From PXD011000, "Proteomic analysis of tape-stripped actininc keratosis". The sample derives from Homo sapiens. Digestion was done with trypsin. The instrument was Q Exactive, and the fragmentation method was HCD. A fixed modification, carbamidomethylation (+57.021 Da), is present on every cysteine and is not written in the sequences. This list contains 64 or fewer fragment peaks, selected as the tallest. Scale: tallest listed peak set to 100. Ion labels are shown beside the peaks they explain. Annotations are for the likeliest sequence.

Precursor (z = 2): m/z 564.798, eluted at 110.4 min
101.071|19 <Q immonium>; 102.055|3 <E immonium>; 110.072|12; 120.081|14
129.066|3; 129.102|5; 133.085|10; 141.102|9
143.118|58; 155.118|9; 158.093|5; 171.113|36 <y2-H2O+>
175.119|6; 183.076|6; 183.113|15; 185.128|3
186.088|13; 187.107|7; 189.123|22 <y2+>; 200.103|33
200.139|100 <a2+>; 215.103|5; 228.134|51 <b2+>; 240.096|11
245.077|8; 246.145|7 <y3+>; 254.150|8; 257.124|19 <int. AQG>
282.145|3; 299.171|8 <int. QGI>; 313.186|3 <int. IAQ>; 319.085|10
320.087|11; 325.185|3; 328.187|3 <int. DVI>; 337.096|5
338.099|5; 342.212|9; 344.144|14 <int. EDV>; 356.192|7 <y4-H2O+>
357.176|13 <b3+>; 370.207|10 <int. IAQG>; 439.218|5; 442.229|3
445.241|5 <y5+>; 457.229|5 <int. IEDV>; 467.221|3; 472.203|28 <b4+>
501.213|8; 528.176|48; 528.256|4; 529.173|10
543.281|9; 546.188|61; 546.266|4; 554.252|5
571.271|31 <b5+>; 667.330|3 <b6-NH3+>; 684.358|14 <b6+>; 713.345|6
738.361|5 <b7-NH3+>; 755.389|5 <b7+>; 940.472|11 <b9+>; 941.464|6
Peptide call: NIEDVIAQGIG - 0.99
Modifications: none
Chemical formula: C48H81N13O18
Monoisotopic mass: 1127.5823 Da
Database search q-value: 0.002
Protein match: Large ribosomal subunit protein P2 (RPLP2, P05387)
Protein positions: 50-60
Organism: Homo sapiens
Specificity: one end was not made by the enzyme
Residues whose order the peaks leave open: N1-I2, I10-G11